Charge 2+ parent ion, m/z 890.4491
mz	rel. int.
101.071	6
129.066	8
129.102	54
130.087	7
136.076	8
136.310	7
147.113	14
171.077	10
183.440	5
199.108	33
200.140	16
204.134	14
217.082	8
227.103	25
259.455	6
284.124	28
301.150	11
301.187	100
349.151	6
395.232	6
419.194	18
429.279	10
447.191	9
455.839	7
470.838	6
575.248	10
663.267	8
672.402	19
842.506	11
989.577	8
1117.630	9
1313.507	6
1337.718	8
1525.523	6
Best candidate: TDPEGYQFAVATAKPGK
Certainty: 99%
Next best: none close
PTMs: none; Monoisotopic mass: 1778.8839 Da; Explained intensity: 80%; Bond coverage: 10 of 16; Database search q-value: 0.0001; From protein: Lipopolysaccharide export system protein LptA (lptA, Q0KEN2); Protein positions: 82-98; Observed mass: 1778.884 Da; Residues whose order the peaks leave open: T1-D2, P3-E4, G5-Y6, A9-V10, A11-A13
Fragment annotation:
| m/z | ion |
|---|---|
| 147.113 | y1 |
| 204.134 | y2 |
| 301.187 | y3 |
| 429.279 | y4 |
| 672.402 | y7 |
| 842.506 | y9 |
| 989.577 | y10 |
| 1117.630 | y11 |
| 1337.718 | y13 |
| 217.082 | b2 |
| 663.267 | b6 |
| 129.102 | y1-H2O |
| 130.087 | y1-NH3 |
| 199.108 | int PE-CO |
| 200.140 | int AK |
| 227.103 | int PE |
| 284.124 | int PEG |
| 349.151 | int GYQ |
| 575.248 | int PEGYQ |
| 101.071 | immonium Q |
| 136.076 | immonium Y |

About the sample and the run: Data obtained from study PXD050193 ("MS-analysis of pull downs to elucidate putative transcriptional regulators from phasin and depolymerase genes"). Sampled organism(s): Cupriavidus necator H16. Promoter pull-down assays with crude protein extracts of a Ralstonia eutropha (Cupriavidus necator) H16-derived PHA copolymer-producing strain were used to find putative transcriptional regulators of the phasin gene phaP1 and the depolymerase genes phaZ3 and phaZ5. Extracts came from the growth phase (24 h, basal PHA) and the PHA-accumulation phase (72 h) on canola oil. The sample: strain: Re2058/pCB113 (derived from H16); material: promoter pull-down eluate from crude protein extract; medium: mineral salts medium with canola oil and urea; treatment: promoter DNA pull-down. The proteins had been digested by trypsin. Spectra from Q Exactive HF. Charge deconvolution was applied to those fragments whose charge was readable.